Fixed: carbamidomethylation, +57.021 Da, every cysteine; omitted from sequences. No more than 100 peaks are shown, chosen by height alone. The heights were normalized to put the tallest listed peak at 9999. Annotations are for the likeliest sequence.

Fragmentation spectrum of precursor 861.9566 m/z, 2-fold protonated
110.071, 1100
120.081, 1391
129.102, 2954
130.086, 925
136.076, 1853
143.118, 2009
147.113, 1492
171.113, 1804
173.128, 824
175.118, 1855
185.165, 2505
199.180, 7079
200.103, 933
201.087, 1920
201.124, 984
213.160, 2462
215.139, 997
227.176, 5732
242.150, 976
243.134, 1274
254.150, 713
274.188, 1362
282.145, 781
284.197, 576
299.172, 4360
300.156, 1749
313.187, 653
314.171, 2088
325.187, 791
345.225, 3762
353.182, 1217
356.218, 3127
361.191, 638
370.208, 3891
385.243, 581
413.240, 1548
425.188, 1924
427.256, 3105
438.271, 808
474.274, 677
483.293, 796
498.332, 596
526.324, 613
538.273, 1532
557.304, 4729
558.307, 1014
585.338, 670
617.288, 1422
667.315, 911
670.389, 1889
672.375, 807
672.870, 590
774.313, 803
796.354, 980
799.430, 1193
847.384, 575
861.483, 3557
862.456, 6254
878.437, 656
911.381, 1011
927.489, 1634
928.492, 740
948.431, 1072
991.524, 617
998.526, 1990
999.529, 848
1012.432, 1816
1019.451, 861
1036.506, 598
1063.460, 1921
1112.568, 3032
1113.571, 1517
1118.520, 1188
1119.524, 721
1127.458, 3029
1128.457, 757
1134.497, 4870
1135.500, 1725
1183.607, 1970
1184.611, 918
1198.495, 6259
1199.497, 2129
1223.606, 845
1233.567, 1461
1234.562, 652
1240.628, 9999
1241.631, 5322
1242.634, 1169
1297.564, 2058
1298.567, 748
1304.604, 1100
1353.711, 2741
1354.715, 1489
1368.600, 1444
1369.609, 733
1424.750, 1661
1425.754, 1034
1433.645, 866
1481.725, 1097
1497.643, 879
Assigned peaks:
175.12 → y1+ +R
345.23 → y3+ +GL
557.30 → y5+ +PD
670.39 → y6+ +L
799.43 → y7+ +E
927.49 → y8+ +Q
998.53 → y9+ +A
1112.57 → y10+ +N
1183.61 → y11+ +A
1240.63 → y12+ +G
1353.71 → y13+ +L
1424.75 → y14+ +A
171.11 → b2+ +GL
299.17 → b3+ +Q
370.21 → b4+ +A
483.29 → b5+ +L
1223.61 → y12-NH3+
282.15 → b3-NH3+
353.18 → b4-NH3+
1036.51 → b11-NH3+
143.12 → a2+
242.15 → int. ALG
313.19 → int. LQA
558.31 → y5+ isotope
928.49 → y8+ isotope
999.53 → y9+ isotope
1113.57 → y10+ isotope
1184.61 → y11+ isotope
1241.63 → y12+ isotope
1242.63 → y12+ 2nd isotope
1354.72 → y13+ isotope
1425.75 → y14+ isotope
Suggested sequence: GLQALGANAQELPDGLR
Confidence: 0.99
PTMs: none | Elemental formula: C73H123N23O25 | Calculated mass: 1721.9060 Da | Precursor error: -4.3 ppm | Matched intensity: 38% | Backbone bonds with an ion: 13 of 16 | Measured neutral mass: 1721.899 Da | Termini: one end was not made by the enzyme | Stretches of unproven order: G1-L2, P13-D14, G15-L16

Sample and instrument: Protein cleavage by trypsin. The peptide ions were fragmented by HCD; the mass spectrometer was Orbitrap Exploris 480.